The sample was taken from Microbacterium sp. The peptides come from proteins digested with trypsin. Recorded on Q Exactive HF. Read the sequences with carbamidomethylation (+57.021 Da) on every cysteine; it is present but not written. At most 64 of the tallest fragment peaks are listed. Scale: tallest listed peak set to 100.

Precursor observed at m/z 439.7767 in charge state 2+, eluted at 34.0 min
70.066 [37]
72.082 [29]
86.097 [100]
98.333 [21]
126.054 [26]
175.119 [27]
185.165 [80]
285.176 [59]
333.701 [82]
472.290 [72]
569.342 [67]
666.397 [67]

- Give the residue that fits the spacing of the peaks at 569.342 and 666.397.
  Subtraction gives 97.055, which matches the residue mass of proline (P) (97.053).

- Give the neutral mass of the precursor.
  The calculation (m/z − 1.00728) × 2 returns 877.539 Da.

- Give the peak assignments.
  175.119 y1 +R
472.290 y4 +PVT
569.342 y5 +P
285.176 y5++
666.397 y6 +P
333.701 y6++
185.165 a2
70.066 imm P
72.082 imm V
86.097 imm L/I

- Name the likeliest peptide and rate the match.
  1. IVPPPVTR	secure, 99%

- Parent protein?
  AI-2E family transporter (F6W70_08980, A0AAD4A075, Microbacterium maritypicum), residues 375 to 382; it is shared, with other genes numbering 2.

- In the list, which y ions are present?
  y1, y4, y5 and y6.

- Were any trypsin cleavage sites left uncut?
  No site was missed.